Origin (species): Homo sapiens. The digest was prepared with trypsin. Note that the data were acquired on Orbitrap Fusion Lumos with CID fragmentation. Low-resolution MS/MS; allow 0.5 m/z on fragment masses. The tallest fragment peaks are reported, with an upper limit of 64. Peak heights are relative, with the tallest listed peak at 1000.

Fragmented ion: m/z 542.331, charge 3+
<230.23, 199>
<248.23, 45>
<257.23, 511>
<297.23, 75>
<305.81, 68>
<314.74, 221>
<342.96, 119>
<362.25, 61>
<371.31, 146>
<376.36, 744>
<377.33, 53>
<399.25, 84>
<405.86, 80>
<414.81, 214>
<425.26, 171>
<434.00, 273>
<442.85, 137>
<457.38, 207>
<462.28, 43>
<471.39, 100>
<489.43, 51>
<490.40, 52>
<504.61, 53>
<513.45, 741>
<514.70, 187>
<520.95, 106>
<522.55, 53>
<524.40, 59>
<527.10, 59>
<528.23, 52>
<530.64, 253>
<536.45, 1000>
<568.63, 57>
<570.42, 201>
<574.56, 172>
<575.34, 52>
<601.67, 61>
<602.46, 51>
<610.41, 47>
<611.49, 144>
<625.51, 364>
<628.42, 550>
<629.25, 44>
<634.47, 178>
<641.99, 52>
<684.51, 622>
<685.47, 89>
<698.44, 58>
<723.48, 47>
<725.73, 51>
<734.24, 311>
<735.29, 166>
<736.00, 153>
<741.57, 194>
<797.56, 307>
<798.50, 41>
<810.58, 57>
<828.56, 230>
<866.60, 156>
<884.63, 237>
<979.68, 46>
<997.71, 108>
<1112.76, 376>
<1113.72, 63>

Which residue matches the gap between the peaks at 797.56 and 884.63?
gap=87.07; residue=serine (S); residue mass=87.03

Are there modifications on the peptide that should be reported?
Yes, the peptide carries a TMT 6/10/11-plex tag on the N-terminus and a TMT 6/10/11-plex tag on K10.

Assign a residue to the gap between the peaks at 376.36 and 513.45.
The match is histidine (H): gap 137.09, residue mass 137.06.

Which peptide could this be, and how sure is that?
[TMT6plex]-LNINISLDHK[TMT6plex]
Reliability: 99%

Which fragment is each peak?
y1: 376.36
y2: 513.45
y2 2+: 257.23
y3: 628.42
y4: 741.57
y4 2+: 371.31
y5: 828.56
y5 2+: 414.81
y6 2+: 471.39
y9 2+: 641.99
b2: 457.38
b3: 570.42
b4: 684.51
b4 2+: 342.96
b5: 797.56
b5 2+: 399.25
b6: 884.63
b6 2+: 442.85
b7: 997.71
b8: 1112.76
b9 2+: 625.51
y3-H2O: 610.41
y3-NH3: 611.49
y4-H2O: 723.48
y5-H2O: 810.58
y5-H2O 2+: 405.86
b6-H2O: 866.60
b6-H2O 2+: 434.00
b7-H2O: 979.68
b7-H2O 2+: 490.40
y3 2+ or y6 3+: 314.74
prec-H2O 3+: 536.45
y1 M+1: 377.33
y3 M+1: 629.25
b4 M+1: 685.47
b5 M+1: 798.50
b8 M+1: 1113.72

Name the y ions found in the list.
y1, y2, y3, y4, y5, y6 and y9.

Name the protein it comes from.
Protein mono-ADP-ribosyltransferase PARP14 (PARP14, Q460N5), residues 1482 to 1491.

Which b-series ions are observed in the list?
b2, b3, b4, b5, b6, b7, b8 and b9.

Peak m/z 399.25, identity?
The peak at m/z 399.25 is assigned to b5 2+, which represents the first 5 residues (LNINI), charge 2+.